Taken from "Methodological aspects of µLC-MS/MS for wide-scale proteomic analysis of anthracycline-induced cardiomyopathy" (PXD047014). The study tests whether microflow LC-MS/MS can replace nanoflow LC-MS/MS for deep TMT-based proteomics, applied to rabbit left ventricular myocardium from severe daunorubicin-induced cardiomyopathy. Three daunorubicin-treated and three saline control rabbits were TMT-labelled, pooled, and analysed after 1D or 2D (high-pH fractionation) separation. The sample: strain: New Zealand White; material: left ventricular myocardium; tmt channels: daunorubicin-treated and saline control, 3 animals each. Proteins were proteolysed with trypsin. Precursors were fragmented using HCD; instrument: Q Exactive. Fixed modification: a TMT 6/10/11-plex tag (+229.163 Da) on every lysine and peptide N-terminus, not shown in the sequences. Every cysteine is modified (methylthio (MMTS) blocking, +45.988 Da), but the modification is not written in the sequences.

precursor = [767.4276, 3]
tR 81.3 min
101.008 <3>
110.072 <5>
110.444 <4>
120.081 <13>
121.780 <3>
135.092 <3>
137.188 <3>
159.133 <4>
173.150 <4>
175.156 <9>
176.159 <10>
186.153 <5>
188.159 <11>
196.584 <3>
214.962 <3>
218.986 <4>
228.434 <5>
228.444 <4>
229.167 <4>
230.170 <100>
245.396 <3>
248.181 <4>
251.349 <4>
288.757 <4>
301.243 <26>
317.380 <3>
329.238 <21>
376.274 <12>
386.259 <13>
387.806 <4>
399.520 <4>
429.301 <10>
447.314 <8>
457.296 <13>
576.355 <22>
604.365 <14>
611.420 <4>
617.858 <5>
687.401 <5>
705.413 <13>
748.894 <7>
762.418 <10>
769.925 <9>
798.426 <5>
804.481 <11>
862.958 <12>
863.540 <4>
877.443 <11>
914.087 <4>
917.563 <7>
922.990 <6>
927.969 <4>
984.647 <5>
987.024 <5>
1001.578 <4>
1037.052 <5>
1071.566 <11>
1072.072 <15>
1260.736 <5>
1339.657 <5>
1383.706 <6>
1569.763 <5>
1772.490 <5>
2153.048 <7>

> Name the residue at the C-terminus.
K (lysine).

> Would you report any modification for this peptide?
No modifications to list.

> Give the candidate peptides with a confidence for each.
VGAFTVICKDADEAK
Certainty: very high, 99%

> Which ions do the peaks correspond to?
120.081: immonium F, 230.170: cleaved tag, 301.243: a(1), 329.238: b(1), 376.274: y(1), 386.259: b(2), 429.301: a(3), 447.314: y(2), 457.296: b(3), 576.355: y(3), 604.365: b(4), 617.858: y(7)^2, 687.401: b(5)-H2O, 705.413: b(5), 748.894: y(9)^2, 762.418: y(5), 769.925: b(10)^2, 798.426: y(10)^2, 804.481: b(6), 862.958: b(12)^2, 877.443: y(6), 917.563: b(7), 1383.706: y(8)

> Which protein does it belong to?
Aspartate aminotransferase, mitochondrial (GOT2, P12345), residues 288 to 302; it is shared, with other genes numbering 3.